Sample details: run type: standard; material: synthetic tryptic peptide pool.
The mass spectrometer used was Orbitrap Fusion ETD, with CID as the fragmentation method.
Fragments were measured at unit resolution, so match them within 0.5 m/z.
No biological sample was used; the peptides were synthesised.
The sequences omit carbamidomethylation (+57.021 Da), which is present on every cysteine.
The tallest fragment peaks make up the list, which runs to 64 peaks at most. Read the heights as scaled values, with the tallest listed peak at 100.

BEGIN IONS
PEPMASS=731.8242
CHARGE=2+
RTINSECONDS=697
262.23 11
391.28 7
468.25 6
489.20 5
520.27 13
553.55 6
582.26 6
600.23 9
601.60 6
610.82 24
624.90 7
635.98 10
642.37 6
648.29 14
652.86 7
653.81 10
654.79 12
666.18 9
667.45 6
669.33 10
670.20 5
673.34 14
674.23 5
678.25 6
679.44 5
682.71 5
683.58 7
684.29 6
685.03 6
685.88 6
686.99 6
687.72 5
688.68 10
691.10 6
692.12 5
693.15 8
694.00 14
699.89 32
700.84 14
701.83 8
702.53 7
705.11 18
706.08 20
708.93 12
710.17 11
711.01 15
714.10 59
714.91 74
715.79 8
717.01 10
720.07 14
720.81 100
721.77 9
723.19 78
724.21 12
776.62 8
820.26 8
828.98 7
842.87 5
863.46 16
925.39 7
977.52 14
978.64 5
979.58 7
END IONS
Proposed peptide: EIDQNSQQEESR
Match confidence: confident
Also possible: n/a
Modifications: none | Molecular formula: C56H91N19O27 | Theoretical neutral mass: 1461.6332 Da | Precursor error: +0.5 ppm | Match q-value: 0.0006 | Order not fixed by the main ion series: D3-Q4, S6-Q7, S11-R12
Fragment ions: y2 (262.23), y3 (391.28), b4-H2O (468.25), y4 (520.27), b5-H2O (582.26), b5 (600.23), y10(2+) (610.82), y5 (648.29), y11(2+) (667.45), b6-H2O (669.33), b6-H2O+i (670.20), precursor-H2O(2+) (723.19), y7 (863.46), b8-H2O (925.39), y8 (977.52), y8+i (978.64)